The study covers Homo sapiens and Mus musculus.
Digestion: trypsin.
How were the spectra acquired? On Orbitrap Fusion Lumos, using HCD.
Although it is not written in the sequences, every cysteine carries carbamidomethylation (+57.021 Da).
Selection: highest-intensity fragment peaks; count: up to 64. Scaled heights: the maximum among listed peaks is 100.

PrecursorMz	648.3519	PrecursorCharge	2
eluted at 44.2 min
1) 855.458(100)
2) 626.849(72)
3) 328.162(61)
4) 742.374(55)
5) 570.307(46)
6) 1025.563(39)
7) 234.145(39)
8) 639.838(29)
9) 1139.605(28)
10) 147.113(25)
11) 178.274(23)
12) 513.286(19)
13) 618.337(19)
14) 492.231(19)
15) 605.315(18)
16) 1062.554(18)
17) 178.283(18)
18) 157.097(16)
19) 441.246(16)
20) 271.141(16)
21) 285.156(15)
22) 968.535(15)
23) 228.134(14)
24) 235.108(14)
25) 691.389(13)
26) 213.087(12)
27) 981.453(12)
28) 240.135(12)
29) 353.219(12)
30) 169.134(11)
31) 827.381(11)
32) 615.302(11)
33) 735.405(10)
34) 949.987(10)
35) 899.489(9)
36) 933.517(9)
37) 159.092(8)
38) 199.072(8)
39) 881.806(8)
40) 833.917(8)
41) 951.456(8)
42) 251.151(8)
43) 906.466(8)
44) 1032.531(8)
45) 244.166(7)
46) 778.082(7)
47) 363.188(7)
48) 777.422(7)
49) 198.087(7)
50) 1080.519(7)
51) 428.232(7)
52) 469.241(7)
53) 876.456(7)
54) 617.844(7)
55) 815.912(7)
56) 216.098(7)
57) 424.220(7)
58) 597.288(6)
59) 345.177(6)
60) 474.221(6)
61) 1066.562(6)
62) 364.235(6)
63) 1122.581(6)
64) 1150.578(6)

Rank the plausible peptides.
[+43.0058]-LNGILHIEESK [0.90]

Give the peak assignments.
{"y1+": 147.113, "y2+": 234.145, "y3+": 363.188, "y4+": 492.231, "y5+": 605.315, "y6+": 742.374, "y7+": 855.458, "y7++": 428.232, "y8+": 968.535, "y9+": 1025.563, "y9++": 513.286, "y10+": 1139.605, "y10++": 570.307, "b1+": 157.097, "b2+": 271.141, "b3+": 328.162, "b4+": 441.246, "b6+": 691.389, "b8+": 933.517, "b9+": 1062.554, "y3-H2O+": 345.177, "y4-H2O+": 474.221, "y10-NH3+": 1122.581, "b4-NH3+": 424.220, "prec-NH3++": 639.838, "int(LH)": 251.151, "int(NGI)": 285.156, "int(ILH)": 364.235}

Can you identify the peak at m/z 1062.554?
m/z 1062.554 is identified as b9+, representing the first 9 residues (LNGILHIEE), charge 1+.

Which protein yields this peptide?
Fanconi anemia group J protein (BRIP1, Q9BX63, Homo sapiens), residues 1195 to 1205.

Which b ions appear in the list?
b1, b2, b3, b4, b6, b8 and b9.